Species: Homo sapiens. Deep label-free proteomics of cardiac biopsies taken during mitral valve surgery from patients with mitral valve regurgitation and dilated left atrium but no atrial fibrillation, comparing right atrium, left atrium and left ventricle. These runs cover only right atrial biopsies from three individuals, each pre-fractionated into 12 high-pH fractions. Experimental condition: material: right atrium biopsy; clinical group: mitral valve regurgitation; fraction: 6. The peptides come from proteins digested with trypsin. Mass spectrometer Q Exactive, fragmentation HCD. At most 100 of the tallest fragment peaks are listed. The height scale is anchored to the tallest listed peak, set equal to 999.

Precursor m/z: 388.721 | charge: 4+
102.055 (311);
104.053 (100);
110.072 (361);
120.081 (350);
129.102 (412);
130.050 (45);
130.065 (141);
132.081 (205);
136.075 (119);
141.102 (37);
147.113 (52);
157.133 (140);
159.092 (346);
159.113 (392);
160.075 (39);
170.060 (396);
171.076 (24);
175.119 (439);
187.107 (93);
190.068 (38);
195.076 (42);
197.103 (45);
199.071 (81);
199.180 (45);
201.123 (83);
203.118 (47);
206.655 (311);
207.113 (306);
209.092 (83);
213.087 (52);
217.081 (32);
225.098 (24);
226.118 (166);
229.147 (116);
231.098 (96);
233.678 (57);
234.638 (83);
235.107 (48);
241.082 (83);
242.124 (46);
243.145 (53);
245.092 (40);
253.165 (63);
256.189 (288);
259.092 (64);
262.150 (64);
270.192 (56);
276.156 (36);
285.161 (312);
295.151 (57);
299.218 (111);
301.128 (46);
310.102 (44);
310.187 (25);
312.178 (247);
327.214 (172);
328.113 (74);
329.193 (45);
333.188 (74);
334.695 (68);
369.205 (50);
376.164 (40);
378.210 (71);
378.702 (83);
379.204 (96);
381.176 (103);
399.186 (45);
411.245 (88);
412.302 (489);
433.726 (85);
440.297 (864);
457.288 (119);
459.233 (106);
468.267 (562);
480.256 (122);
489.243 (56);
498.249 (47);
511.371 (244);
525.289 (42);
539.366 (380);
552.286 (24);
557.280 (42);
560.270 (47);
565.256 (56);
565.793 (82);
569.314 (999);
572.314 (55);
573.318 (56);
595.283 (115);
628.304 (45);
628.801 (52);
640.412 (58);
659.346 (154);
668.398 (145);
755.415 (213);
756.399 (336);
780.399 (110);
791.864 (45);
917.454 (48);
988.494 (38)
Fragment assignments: 175.119 is y1; 312.178 is y2; 411.245 is y3; 468.267 is y4; 234.638 is y4^2; 569.314 is y5; 285.161 is y5^2; 334.695 is y6^2; 755.415 is y7; 378.210 is y7^2; 270.192 is b2; 327.214 is b3; 440.297 is b4; 539.366 is b5; 295.151 is y2-17; 552.286 is y5-17; 276.156 is y5-18^2; 369.205 is y7-18^2; 433.726 is y8-18^2; 498.249 is y9-18^2; 253.165 is b2-17; 310.187 is b3-17; 299.218 is a3; 412.302 is a4; 511.371 is a5; 102.055 is immonium E; 110.072 is immonium H
Best match: IRGIVEESVTGVHR - almost certain
Calculated mass: 1550.8529 Da | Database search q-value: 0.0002 | Taxon: Homo sapiens | Order not shown by the fragments: I1-R2
Probably mixed in: WSFMNKPSDGRPK [z=4] - 147.113 is y1; 457.288 is y4; 572.314 is y5; 659.346 is y6; 756.399 is y7